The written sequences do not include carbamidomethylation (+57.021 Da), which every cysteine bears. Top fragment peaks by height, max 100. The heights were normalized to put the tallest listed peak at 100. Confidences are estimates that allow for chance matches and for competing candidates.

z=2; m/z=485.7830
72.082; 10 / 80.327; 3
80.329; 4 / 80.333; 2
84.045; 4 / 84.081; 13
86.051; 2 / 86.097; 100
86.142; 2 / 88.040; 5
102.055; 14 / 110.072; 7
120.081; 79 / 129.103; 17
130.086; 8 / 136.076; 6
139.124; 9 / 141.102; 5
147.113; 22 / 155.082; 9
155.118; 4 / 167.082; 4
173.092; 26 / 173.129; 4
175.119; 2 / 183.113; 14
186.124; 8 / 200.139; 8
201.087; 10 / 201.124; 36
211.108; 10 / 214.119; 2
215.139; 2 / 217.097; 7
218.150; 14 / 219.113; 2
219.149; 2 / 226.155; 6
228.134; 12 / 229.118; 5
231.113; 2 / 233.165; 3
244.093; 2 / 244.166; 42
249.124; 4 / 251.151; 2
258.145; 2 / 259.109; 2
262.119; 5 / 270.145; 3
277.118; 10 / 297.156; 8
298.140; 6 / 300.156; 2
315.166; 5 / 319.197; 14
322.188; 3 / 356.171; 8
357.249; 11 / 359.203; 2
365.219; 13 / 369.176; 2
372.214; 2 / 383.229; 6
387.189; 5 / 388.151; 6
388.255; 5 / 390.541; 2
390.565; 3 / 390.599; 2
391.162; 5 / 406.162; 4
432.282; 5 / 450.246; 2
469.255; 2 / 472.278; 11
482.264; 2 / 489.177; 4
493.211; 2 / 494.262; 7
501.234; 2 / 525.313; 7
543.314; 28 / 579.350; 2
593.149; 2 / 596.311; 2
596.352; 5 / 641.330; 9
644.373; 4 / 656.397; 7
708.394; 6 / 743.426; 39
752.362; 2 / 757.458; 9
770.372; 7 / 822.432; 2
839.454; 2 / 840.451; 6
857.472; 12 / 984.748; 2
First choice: LNSIADLPK
Probability: 99%
PTMs: none
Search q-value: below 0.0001
Order not shown by the fragments: none
What each peak is:
84.081  K-NH3 immonium
86.097  L/I immonium
88.040  D immonium
129.103  y1-H2O
130.086  y1-NH3
147.113  y1
200.139  a2
211.108  b2-NH3
226.155  y2-H2O
228.134  b2
244.166  y2
297.156  b3-H2O
298.140  b3-NH3
300.156  int IAD
315.166  b3
357.249  y3
387.189  int SIAD
472.278  y4
482.264  b5-NH3
543.314  y5
656.397  y6
743.426  y7
839.454  y8-H2O
840.451  y8-NH3
857.472  y8
Apparently also in the isolation window: FNEFITAK [z=2] - y2 218.150, b2 262.119, y3 319.197, b3 391.162, y4 432.282, y5 579.350, y6 708.394, b6 752.362, y7 822.432

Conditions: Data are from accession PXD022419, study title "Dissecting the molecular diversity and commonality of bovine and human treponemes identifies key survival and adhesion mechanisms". Sample conditions: organism: Treponema phagedenis; material: cell pellet. The digest was prepared with trypsin. Note that the instrument was Q Exactive.